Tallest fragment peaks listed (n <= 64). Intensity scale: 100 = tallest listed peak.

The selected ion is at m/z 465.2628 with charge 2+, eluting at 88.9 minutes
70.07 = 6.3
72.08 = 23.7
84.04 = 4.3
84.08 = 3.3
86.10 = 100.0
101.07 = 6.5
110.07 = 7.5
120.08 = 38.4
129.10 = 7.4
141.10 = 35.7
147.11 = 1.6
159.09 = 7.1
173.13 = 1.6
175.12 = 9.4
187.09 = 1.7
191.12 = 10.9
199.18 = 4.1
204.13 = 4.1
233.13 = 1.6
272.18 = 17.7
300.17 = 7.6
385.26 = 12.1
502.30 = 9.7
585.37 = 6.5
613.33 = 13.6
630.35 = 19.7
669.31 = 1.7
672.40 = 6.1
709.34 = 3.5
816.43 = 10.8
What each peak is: 84.04 -> immonium Q-NH3 | 84.08 -> immonium K-NH3 | 86.10 -> immonium L/I | 101.07 -> immonium Q | 129.10 -> y1-H2O | 147.11 -> y1 | 159.09 -> immonium W | 204.13 -> y2 | 272.18 -> a2 | 300.17 -> b2 | 502.30 -> y5 | 613.33 -> y6-NH3 | 630.35 -> y6 | 816.43 -> y7
Top candidate: IWQANIGK
Match probability: 0.99
Modifications: none
Error: -2.2 ppm
Bonds covered: 5 of 7
Source protein: Aconitate isomerase (prpF, Q88KF3)
Residues: 136-143

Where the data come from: Material from Pseudomonas putida KT2440 was analysed. Recorded for this sample: strain: PaW85 (KT2440 isogenic); material: whole cells; genotype: rluA deletion; medium: M9 glucose + casamino acids; time: mid-log phase. Proteins were subjected to digestion with trypsin. MS instrument: LTQ Orbitrap XL.